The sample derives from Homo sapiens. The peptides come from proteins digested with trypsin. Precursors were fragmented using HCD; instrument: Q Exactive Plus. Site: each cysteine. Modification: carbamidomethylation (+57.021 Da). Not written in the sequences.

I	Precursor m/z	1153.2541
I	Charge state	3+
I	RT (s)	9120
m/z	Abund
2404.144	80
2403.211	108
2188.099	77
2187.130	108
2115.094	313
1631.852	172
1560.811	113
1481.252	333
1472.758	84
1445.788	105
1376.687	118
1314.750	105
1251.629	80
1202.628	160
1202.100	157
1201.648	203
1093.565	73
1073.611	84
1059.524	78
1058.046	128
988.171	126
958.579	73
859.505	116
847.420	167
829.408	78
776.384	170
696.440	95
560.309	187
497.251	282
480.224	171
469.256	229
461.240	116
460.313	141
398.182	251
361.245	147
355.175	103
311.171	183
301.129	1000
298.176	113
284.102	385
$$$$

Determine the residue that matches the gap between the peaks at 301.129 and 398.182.
Here the gap is 97.053, a match for proline (P) with its residue mass of 97.053.

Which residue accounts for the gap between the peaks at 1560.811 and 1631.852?
The match is alanine (A): gap 71.041, residue mass 71.037.

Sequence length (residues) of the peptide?
Its length is 31 residues.

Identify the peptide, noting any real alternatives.
1. WNPVPLSYVTDAPDATVADMLQDVYHVVTLK: 99%

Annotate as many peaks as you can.
301.13 = b2; 284.10 = b2-NH3; 1481.25 = y27^2; 2115.09 = y19; 497.25 = b4; 398.18 = b3; 469.26 = a4; 1201.65 = y10; 560.31 = int(PLSYV); 311.17 = int(NPV); 1631.85 = y14; 480.22 = b4-NH3; 361.25 = y3; 460.31 = y4; 1058.05 = y19^2; 859.51 = y7; 461.24 = int(PLSY); 1560.81 = y13; 298.18 = int(PLS); 1314.75 = y11; 1445.79 = y12; 696.44 = y6; 1073.61 = y9; 1093.57 = y20^2; 958.58 = y8

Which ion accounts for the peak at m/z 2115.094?
The signal at m/z 2115.094 is annotated y19: the last 19 residues (PDATVADMLQDVYHVVTLK), charge 1+.

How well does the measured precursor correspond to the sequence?
Taking 1153.2498 as the calculated m/z, the error equals +3.7 ppm.